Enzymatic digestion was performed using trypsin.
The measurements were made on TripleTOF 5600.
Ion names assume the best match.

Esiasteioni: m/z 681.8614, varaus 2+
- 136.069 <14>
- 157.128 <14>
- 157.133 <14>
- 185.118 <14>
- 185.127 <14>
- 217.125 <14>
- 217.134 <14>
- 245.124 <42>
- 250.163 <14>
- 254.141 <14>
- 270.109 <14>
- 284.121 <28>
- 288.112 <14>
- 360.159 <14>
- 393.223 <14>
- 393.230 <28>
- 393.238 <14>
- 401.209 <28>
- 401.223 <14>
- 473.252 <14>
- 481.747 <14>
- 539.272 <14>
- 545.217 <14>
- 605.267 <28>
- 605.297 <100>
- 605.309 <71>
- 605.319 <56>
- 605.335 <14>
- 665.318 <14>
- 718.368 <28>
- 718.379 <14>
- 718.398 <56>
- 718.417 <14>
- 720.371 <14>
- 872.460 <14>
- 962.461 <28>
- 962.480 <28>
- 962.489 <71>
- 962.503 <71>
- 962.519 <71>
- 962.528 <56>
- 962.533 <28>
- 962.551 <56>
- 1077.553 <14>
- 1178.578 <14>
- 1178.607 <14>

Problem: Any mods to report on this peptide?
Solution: No reportable modification.

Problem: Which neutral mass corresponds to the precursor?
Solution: 1361.708 Da, from (m/z − 1.00728) × 2.

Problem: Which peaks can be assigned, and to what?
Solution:
393.223  y3
605.309  y5
718.379  y6
962.503  y8
1077.553  y9
539.272  y9^2
1178.578  y10
185.127  b2
401.209  b4
473.252  y8-NH3^2
157.133  a2
284.121  internal PDA

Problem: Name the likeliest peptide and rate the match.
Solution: LATDPFLPDAFR (99%)

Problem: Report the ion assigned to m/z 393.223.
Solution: The ion at m/z 393.223 is y3, corresponding to the last 3 residues (AFR), charge 1+.